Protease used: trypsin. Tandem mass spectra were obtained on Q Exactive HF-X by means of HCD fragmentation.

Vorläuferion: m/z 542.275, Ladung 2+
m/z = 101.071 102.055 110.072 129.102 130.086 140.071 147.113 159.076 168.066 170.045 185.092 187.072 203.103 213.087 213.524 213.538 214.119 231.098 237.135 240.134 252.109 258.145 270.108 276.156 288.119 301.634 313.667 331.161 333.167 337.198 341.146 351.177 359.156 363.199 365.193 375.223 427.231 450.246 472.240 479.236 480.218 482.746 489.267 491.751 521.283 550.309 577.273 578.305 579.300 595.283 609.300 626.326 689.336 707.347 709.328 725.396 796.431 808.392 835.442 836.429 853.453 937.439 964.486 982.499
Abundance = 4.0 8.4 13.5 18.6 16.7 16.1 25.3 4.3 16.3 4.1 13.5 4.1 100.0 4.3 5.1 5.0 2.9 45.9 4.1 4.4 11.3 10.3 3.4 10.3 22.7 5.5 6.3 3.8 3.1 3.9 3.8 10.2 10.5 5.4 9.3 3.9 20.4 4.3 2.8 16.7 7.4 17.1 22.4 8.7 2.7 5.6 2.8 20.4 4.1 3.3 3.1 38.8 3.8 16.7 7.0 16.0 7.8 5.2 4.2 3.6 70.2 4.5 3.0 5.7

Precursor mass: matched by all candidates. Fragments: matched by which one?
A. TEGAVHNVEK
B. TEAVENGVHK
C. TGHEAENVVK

Which one? A, TEGAVHNVEK. b and y ions that find a matching peak: 20 for A, 7 for B and 5 for C.

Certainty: near certain, 99%
Explained peaks: 102.06 = imm. E, 110.07 = imm. H, 129.10 = y1-H2O+, 130.09 = y1-NH3+, 147.11 = y1+, 159.08 = internal EG-CO, 187.07 = internal EG, 203.10 = a2+, 213.09 = b2-H2O+, 214.12 = internal NV, 231.10 = b2+, 237.14 = internal VH, 252.11 = internal HN, 258.15 = y2-H2O+, 270.11 = b3-H2O+, 276.16 = y2+, 288.12 = b3+, 313.67 = y5++, 331.16 = a4+, 341.15 = b4-H2O+, 351.18 = internal VHN, 359.16 = b4+, 363.20 = y6++, 365.19 = internal GAVH, 375.22 = y3+, 427.23 = y8++, 450.25 = internal VHNV, 472.24 = y4-NH3+, 480.22 = internal HNVE, 482.75 = y9-H2O++, 489.27 = y4+, 491.75 = y9++, 577.27 = b6-H2O+, 595.28 = b6+, 609.30 = y5-NH3+, 626.33 = y5+, 709.33 = b7+, 725.40 = y6+, 796.43 = y7+, 808.39 = b8+, 835.44 = y8-H2O+, 836.43 = y8-NH3+, 853.45 = y8+, 937.44 = b9+, 964.49 = y9-H2O+, 982.50 = y9+